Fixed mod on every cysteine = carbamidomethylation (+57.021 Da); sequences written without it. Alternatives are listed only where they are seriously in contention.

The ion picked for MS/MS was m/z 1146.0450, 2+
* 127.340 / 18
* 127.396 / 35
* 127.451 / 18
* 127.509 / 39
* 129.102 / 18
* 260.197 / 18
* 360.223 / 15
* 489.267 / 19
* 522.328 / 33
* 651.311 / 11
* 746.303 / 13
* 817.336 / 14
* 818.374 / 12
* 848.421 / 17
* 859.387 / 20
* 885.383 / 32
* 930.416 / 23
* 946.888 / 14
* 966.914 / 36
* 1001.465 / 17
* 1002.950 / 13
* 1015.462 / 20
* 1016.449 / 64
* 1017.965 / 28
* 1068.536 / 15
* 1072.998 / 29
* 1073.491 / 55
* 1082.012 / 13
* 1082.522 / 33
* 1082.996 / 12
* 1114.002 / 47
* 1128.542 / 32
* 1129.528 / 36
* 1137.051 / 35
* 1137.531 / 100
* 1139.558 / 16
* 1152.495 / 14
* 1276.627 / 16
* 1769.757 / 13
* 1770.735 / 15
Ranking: {"KQWAEENEHACSLADYVIK": 0.99}
Modifications: only the fixed ones
Molecular formula: C100H151N27O33S
Precursor error: +2.9 ppm
Matched intensity: 54%
Precursor neutral mass: 2290.075 Da
Residues whose order the peaks leave open: W3-E8, C11-D15
Assignments:
* 127.340 / 18 [?]
* 127.396 / 35 [?]
* 127.451 / 18 [?]
* 127.509 / 39 [?]
* 129.102 / 18 [y1-H2O]
* 260.197 / 18 [y2]
* 360.223 / 15 [?]
* 489.267 / 19 [?]
* 522.328 / 33 [y4]
* 651.311 / 11 [?]
* 746.303 / 13 [?]
* 817.336 / 14 [?]
* 818.374 / 12 [?]
* 848.421 / 17 [?]
* 859.387 / 20 [?]
* 885.383 / 32 [b15^2+]
* 930.416 / 23 [?]
* 946.888 / 14 [?]
* 966.914 / 36 [b16^2+]
* 1001.465 / 17 [?]
* 1002.950 / 13 [?]
* 1015.462 / 20 [b8]
* 1016.449 / 64 [b17^2+]
* 1017.965 / 28 [y17^2+]
* 1068.536 / 15 [y9]
* 1072.998 / 29 [b18^2+]
* 1073.491 / 55 [y18-NH3^2+]
* 1082.012 / 13 [y18^2+]
* 1082.522 / 33 [?]
* 1082.996 / 12 [?]
* 1114.002 / 47 [?]
* 1128.542 / 32 [?]
* 1129.528 / 36 [?]
* 1137.051 / 35 [p-H2O^2+]
* 1137.531 / 100 [p-NH3^2+]
* 1139.558 / 16 [y10]
* 1152.495 / 14 [b9]
* 1276.627 / 16 [y11]
* 1769.757 / 13 [b15]
* 1770.735 / 15 [?]

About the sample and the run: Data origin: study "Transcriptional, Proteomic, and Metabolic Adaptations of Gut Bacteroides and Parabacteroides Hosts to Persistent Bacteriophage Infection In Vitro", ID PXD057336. The digesting enzyme was trypsin. Fragment spectra were generated by HCD and measured on Orbitrap Exploris 480.